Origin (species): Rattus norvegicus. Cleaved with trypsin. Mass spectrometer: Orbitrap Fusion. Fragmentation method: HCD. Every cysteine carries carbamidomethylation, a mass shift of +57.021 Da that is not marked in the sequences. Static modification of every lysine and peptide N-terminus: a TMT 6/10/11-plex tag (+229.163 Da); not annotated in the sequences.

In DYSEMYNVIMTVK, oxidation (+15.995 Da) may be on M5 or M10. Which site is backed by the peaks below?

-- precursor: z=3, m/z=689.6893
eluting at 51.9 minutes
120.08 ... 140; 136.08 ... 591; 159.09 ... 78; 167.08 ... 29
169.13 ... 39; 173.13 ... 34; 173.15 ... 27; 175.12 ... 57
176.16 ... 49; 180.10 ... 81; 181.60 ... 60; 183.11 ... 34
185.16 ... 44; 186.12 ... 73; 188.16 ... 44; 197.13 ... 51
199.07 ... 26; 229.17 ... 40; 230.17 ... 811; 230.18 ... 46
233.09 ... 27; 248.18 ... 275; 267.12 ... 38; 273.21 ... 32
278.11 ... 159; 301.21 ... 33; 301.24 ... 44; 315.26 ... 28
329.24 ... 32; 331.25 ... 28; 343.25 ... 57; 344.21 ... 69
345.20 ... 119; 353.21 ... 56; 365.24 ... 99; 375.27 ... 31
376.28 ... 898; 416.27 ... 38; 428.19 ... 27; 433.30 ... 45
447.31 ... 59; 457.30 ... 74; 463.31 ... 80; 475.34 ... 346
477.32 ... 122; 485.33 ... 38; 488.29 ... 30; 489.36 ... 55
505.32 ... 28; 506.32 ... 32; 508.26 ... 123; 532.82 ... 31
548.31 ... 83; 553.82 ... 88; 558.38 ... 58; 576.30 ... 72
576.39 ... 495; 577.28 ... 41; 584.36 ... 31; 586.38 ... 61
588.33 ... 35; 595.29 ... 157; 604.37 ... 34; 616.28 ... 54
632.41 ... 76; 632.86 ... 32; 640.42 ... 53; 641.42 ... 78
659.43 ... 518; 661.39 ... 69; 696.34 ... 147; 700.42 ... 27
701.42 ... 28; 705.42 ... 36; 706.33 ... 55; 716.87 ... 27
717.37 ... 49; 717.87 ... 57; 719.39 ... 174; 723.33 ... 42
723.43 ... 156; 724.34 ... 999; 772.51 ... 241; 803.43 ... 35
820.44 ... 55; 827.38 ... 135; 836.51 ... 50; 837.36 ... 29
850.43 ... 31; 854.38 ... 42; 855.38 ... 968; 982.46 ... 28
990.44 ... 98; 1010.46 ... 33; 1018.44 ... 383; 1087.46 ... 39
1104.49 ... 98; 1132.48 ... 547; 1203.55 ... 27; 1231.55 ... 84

The modification is on M10: DYSEMYNVIM(+15.99)TVK. Placement on M10 fits b5 at 855.38, b6 at 1018.44 and b7 at 1132.48; placement on M5 does not.

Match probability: 99%
Ions assigned:
- 724.34: b4
- 855.38: b5
- 376.28: y1
- 230.17: intact tag
- 136.08: immonium Y
- 1132.48: b7
- 659.43: y4-CH4SO
- 576.39: y3
- 1018.44: b6
- 475.34: y2
- 772.51: y5-CH4SO
- 278.11: int. YN
- 595.29: b3
- 723.43: y4
- 696.34: a4
- 827.38: a5
- 508.26: b2
- 345.20: b1
- 1104.49: a7
- 990.44: a6
- 1231.55: b8
- 558.38: y3-H2O
- 353.21: y4-H2O^2
- 706.33: b4-H2O
- 836.51: y5
- 577.28: b3-H2O
- 705.42: y4-H2O
- 837.36: b5-H2O
- 1203.55: a8